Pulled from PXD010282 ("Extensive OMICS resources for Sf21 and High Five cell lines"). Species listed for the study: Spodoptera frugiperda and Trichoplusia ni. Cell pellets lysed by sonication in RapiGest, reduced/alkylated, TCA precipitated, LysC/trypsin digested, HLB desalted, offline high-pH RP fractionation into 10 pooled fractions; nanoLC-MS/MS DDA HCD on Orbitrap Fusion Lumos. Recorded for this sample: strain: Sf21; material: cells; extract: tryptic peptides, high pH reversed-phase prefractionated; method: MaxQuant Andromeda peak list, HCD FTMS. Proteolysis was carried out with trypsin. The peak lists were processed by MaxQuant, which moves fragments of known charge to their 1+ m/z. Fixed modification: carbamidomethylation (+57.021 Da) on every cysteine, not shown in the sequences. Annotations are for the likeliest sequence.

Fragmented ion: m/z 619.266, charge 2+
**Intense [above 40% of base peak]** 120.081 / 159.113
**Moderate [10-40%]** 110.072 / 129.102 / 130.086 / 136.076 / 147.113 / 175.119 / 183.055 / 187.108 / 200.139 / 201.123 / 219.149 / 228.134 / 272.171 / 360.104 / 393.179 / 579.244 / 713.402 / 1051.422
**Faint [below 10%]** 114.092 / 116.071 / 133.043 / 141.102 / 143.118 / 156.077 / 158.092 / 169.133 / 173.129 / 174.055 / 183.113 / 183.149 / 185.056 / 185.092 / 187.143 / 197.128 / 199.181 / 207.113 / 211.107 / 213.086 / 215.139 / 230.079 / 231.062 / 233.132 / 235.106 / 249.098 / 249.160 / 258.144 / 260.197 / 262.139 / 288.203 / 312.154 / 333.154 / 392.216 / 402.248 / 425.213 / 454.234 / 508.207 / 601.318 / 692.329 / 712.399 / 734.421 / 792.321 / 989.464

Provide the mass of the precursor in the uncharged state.
From (m/z − 1.00728) × 2 we get 1236.517 Da.

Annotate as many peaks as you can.
147.113: y1 +K
262.139: y2 +D
393.179: y3 +M
508.207: y4 +D
579.244: y5 +A
692.329: y6 +L
1051.422: y9 +DDE
187.108: b2 +SV
129.102: y1-H2O
130.086: y1-NH3
159.113: a2
360.104: int. DDE

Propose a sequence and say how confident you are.
SVDDELADMDK - 99%

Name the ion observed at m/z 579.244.
The annotation at m/z 579.244 is y5, which stands for the last 5 residues (ADMDK), charge 1+.

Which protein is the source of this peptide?
Huntingtin-interacting protein 1 isoform X1 (LOC118281794, A0A9R0E208, Spodoptera frugiperda), residues 1286 to 1296 (other genes whose proteins hold it: 1).